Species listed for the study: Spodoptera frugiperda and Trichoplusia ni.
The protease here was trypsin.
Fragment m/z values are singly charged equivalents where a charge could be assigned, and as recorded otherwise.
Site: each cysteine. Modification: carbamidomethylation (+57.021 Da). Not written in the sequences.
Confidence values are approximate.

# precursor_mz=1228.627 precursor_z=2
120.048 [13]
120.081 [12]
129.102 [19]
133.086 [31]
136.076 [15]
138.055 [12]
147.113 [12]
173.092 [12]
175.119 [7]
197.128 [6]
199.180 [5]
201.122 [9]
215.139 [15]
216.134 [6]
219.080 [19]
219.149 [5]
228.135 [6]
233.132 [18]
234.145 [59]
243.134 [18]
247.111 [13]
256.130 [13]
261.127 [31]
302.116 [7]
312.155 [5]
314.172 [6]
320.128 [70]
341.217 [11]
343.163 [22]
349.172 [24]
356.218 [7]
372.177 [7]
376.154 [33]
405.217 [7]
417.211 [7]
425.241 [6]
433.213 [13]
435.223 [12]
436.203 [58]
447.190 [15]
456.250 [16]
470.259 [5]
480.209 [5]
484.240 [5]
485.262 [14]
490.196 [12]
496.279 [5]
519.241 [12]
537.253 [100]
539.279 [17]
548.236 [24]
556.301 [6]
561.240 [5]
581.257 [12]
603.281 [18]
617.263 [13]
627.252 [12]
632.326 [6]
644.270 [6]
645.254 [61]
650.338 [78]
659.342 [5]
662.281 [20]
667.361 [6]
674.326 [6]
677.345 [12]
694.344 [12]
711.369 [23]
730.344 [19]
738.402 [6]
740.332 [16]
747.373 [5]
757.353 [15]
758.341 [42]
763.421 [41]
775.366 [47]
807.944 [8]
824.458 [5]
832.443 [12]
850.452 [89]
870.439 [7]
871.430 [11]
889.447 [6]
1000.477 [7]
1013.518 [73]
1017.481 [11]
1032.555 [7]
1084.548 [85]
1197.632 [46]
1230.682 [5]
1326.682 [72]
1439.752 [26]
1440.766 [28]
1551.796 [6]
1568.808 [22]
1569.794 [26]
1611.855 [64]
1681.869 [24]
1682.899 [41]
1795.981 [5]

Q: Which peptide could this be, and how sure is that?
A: TAM(+15.99)LDNLLEIEIAYSLLTSDSK
Match confidence: very high
Also possible: none found

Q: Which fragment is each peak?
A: 147.11 [y1], 234.15 [y2], 349.17 [y3], 436.20 [y4], 537.25 [y5], 650.34 [y6], 763.42 [y7], 850.45 [y8], 1013.52 [y9], 1084.55 [y10], 1197.63 [y11], 1326.68 [y12], 1439.75 [y13], 1568.81 [y14], 173.09 [b2], 320.13 [b3], 433.21 [b4], 548.24 [b5], 662.28 [b6], 775.37 [b7], 129.10 [y1-H2O], 216.13 [y2-H2O], 519.24 [y5-H2O], 632.33 [y6-H2O], 832.44 [y8-H2O], 1551.80 [y14-NH3], 256.13 [b3-CH4SO], 302.12 [b3-H2O], 484.24 [b5-CH4SO], 644.27 [b6-H2O], 645.25 [b6-NH3], 711.37 [b7-CH4SO], 757.35 [b7-H2O], 758.34 [b7-NH3], 870.44 [b8-H2O], 871.43 [b8-NH3], 1000.48 [b9-NH3], 405.22 [a4], 747.37 [a7], 197.13 [int(LT-H2O)], 201.12 [int(SL)], 215.14 [int(LT)], 219.08 [int(AM(+15.99))], 228.14 [int(NL)], 233.13 [int(M(+15.99)L-CO)], 243.13 [int(LE)], 261.13 [int(M(+15.99)L)], 314.17 [int(EIA)], 341.22 [int(NLL)], 343.16 [int(LDN)], 356.22 [int(LLE)], 372.18 [int(EIE)], 376.15 [int(M(+15.99)LD)], 435.22 [int(IAYS)], 447.19 [int(AM(+15.99)LD)], 470.26 [int(NLLE)], 485.26 [int(LEIE)], 490.20 [int(M(+15.99)LDN)], 136.08 [imm Y], 1440.77 [y13 13C]

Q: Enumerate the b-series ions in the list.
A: b2, b3, b4, b5, b6 and b7.

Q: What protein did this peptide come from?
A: Poly [ADP-ribose] polymerase (LOC118261863, A0A9R0CTH1, Spodoptera frugiperda), residues 752 to 773; number of other genes with the same peptide: 1.